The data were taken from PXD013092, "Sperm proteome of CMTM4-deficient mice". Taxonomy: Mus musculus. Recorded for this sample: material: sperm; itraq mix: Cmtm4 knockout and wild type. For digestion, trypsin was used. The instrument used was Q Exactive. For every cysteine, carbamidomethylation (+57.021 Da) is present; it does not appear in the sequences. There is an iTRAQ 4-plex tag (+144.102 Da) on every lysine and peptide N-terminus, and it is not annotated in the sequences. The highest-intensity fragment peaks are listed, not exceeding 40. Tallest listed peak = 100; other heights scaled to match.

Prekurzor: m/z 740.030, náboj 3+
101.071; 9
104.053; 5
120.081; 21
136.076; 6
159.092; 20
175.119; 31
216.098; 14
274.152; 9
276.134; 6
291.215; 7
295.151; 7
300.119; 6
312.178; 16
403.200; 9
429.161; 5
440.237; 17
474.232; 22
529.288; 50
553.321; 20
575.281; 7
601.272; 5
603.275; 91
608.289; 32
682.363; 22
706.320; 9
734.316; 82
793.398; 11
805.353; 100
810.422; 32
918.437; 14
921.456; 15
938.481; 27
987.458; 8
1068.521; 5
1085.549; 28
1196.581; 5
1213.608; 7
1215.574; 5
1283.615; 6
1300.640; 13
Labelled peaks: y(1) +R 175.119, y(2) +H 312.178, y(3) +Q 440.237, y(4) +I 553.321, y(5) +E 682.363, y(6) +Q 810.422, y(7) +Q 938.481, y(8) +F 1085.549, y(9) +Q 1213.608, y(10) +S 1300.640, b(1) +E 274.152, b(3) +EA 474.232, b(4) +E 603.275, b(5) +M 734.316, b(6) +A 805.353, b(7) +I 918.437, y(2)-NH3 295.151, y(6)-NH3 793.398, y(7)-NH3 921.456, y(8)-NH3 1068.521, y(9)-NH3 1196.581, y(10)-NH3 1283.615, b(8)-H2O 987.458, a(4) 575.281, a(5) 706.320, internal-SQ 216.098, internal-QF 276.134, internal-MAIS 403.200, Imm-Q 101.071, Imm-M 104.053, Imm-F 120.081
Putative peptide: EEAEMAISQFQQEIQHR (prob. 0.99)
Modifications: only the fixed ones
Intensity explained: 83%
Cleavages seen: 15 of 16
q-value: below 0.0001
Species: Mus musculus
Residues the ladder does not order: E2-A3